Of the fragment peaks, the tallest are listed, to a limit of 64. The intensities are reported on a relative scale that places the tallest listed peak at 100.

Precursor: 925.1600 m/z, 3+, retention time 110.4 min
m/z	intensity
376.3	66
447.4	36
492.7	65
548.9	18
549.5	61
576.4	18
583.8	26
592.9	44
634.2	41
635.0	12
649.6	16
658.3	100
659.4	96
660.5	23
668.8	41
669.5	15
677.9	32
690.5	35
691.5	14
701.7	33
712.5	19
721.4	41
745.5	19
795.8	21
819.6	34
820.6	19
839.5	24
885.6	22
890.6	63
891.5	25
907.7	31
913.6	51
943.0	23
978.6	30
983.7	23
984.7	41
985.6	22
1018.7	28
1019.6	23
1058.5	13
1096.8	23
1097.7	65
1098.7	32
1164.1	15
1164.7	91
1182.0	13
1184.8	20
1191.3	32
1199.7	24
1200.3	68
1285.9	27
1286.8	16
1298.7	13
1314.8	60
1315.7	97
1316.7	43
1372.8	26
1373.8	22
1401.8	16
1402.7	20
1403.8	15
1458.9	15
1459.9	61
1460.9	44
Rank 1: (+229.16)-LGSTAPQ(+0.98)VLSTSSPAQQAENEAK(+229.16)
Probability correct: 50%
Close rivals: (+229.16)-LGSTAPQVLSTSSPAQQ(+0.98)AENEAK(+229.16), 15%; (+229.16)-LGSTAPQVLSTSSPAQQAEN(+0.98)EAK(+229.16), 15%; (+229.16)-LGSTAPQVLSTSSPAQ(+0.98)QAENEAK(+229.16), 15%
Source protein: NSFL1 cofactor p47 (NSFL1C, Q9UNZ2); Location: 260-282; Organism: Homo sapiens
Matched peaks (top candidate): 376.3 (y1+) | 447.4 (y2+) | 576.4 (y3+) | 690.5 (y4+) | 819.6 (y5+) | 890.6 (y6+) | 1018.7 (y7+) | 1314.8 (y10+) | 1401.8 (y11+) | 701.7 (y11++) | 795.8 (y13++) | 1058.5 (y18++) | 885.6 (b7+) | 984.7 (b8+) | 1097.7 (b9+) | 1184.8 (b10+) | 1285.9 (b11+) | 1372.8 (b12+) | 1459.9 (b13+) | 943.0 (b17++) | 1164.1 (b21++) | 1199.7 (b22++ or y9-H2O+) | 691.5 (y4+ M+1) | 820.6 (y5+ M+1) | 891.5 (y6+ M+1) | 985.6 (b8+ M+1) | 1019.6 (y7+ M+1) | 1098.7 (b9+ M+1) | 1286.8 (b11+ M+1) | 1373.8 (b12+ M+1) | 1460.9 (b13+ M+1)

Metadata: The biological source of the sample is Homo sapiens. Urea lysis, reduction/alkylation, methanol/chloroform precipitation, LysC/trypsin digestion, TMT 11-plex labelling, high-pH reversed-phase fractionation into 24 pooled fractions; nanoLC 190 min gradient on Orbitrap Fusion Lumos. The digestion used trypsin. Acquisition: CID on Orbitrap Fusion Lumos. Fragment masses are of low resolution, good to about 0.5 m/z.